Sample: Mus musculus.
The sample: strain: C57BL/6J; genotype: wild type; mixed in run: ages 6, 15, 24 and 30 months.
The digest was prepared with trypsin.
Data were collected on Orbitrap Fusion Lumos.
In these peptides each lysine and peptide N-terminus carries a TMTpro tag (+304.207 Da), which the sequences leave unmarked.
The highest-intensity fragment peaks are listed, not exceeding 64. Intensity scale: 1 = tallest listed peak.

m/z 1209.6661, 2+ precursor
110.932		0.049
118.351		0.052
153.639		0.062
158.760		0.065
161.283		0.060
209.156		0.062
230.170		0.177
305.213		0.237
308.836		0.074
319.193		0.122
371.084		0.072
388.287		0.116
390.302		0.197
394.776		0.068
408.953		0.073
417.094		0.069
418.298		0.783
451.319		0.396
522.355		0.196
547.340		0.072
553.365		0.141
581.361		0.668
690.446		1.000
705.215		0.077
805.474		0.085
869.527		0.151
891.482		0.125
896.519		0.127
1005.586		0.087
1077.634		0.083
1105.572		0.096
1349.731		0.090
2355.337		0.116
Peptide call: LYPAFM(+15.99)EGIALSDPAAK, almost certain
Monoisotopic mass: 2417.3162 Da; Taxon: Mus musculus; Measured neutral mass: 2417.318 Da; Residues whose order the peaks leave open: P3-F5, M6-A10, L11-S12, P14-A15
Peak labels:
451.319  y1
522.355  y2
690.446  y4
805.474  y5
1005.586  y7
418.298  b1
581.361  b2
896.519  b5
1349.731  b10-CH4SO
390.302  a1
553.365  a2
305.213  tag ion